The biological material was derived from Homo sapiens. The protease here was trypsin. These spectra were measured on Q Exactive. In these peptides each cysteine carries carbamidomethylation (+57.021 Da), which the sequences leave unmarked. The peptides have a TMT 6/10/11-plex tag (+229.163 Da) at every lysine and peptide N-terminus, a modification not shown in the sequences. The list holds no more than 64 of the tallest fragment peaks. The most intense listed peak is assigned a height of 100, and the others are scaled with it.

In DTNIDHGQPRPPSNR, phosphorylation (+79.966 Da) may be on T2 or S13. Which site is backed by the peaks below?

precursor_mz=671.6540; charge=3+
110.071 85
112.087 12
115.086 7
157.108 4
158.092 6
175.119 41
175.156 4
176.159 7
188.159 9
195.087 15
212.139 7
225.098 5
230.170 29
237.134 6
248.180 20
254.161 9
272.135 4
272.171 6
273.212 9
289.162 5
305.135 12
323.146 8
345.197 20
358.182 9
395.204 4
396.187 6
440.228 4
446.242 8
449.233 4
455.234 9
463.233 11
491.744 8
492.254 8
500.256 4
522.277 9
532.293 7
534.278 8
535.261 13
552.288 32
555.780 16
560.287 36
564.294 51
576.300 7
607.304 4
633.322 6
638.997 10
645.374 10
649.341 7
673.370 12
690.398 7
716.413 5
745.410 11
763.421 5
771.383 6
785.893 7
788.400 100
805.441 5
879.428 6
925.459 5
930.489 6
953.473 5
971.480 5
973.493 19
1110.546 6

Result: site S13, DTNIDHGQPRPPS[Phospho]NR. A fit to b3 at 560.287, b4 at 673.370 and b5 at 788.400 is obtained with S13 and not with T2.

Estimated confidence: high
Matched peaks: 110.071 imm. H, 112.087 imm. R-NH3, 157.108 y1-H2O, 158.092 y1-NH3, 175.119 y1, 195.087 int. HG, 230.170 whole tag, 254.161 int. PR, 272.135 y2-NH3, 289.162 y2, 323.146 int. HGQ, 345.197 b1, 358.182 y3-H3PO4, 446.242 b2, 455.234 y4-H3PO4, 463.233 b6^2+, 491.744 b7^2+, 532.293 a3, 552.288 y5-H3PO4, 560.287 b3, 564.294 y10-H3PO4^2+, 638.997 precursor-H3PO4^3+, 645.374 a4, 673.370 b4, 785.893 y14-H3PO4^2+, 788.400 b5, 805.441 y7-H3PO4, 925.459 b6, 1110.546 b8